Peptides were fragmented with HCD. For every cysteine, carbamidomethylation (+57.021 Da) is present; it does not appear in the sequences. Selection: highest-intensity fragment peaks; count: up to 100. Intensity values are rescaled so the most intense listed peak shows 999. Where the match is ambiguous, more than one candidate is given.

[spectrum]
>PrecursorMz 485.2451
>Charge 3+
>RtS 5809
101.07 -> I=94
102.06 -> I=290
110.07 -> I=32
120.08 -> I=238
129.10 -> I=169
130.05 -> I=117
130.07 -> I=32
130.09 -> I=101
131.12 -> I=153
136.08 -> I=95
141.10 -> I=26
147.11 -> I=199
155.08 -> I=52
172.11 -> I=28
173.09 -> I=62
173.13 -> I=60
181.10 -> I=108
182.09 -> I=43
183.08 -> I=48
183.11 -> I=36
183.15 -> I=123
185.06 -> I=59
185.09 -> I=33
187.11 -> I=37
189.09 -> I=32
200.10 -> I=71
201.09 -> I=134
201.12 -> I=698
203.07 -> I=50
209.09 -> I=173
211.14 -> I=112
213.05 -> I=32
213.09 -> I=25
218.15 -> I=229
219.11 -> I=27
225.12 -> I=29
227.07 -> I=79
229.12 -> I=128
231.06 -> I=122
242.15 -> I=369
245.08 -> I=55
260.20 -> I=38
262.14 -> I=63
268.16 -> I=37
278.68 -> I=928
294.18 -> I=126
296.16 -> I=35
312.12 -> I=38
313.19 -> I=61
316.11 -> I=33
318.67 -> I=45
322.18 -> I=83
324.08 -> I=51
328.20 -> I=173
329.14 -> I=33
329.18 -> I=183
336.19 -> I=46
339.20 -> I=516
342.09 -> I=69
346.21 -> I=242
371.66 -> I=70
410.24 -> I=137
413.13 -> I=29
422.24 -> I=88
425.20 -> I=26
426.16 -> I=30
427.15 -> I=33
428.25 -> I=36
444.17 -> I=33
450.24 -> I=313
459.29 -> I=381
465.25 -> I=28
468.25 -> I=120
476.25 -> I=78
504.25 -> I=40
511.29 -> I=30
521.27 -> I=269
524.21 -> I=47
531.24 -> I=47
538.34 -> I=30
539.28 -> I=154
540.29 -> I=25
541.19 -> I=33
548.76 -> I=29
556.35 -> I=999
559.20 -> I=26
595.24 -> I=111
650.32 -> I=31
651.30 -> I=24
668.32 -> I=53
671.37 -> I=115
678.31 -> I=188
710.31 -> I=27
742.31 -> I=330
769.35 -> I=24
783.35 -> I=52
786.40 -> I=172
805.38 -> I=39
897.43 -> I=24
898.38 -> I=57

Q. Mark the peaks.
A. 101.07 (imm(Q)), 102.06 (a1+), 129.10 (y1-H2O+), 130.09 (y1-NH3+), 147.11 (y1+), 172.11 (int QA-CO), 173.09 (int AE-CO), 183.08 (int AE-H2O), 183.15 (int PL-CO), 185.09 (int DP-CO), 200.10 (int QA), 201.09 (int AE), 201.12 (y2-NH3+), 203.07 (int DD-CO), 209.09 (b2-H2O+), 211.14 (int PL), 213.09 (int DP), 218.15 (y2+), 227.07 (int ED-H2O), 231.06 (int DD), 242.15 (int LQ), 245.08 (int ED), 278.68 (y5++), 313.19 (int LQA), 316.11 (int AED), 322.18 (b3-H2O+), 328.20 (y3-H2O+), 329.14 (int QAE), 329.18 (y3-NH3+), 336.19 (y6++), 339.20 (int PLQ), 346.21 (y3+), 410.24 (int PLQA), 444.17 (int QAED), 450.24 (b4-H2O+), 459.29 (y4+), 468.25 (b4+), 511.29 (a5+), 521.27 (b5-H2O+), 539.28 (b5+), 548.76 (y10-H2O++), 556.35 (y5+), 650.32 (b6-H2O+), 651.30 (b6-NH3+), 668.32 (b6+), 671.37 (y6+), 783.35 (b7+), 786.40 (y7+), 897.43 (y8-H2O+), 898.38 (b8+)

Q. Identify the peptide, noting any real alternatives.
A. EPLQAEDDPLQAK (very high, 99%)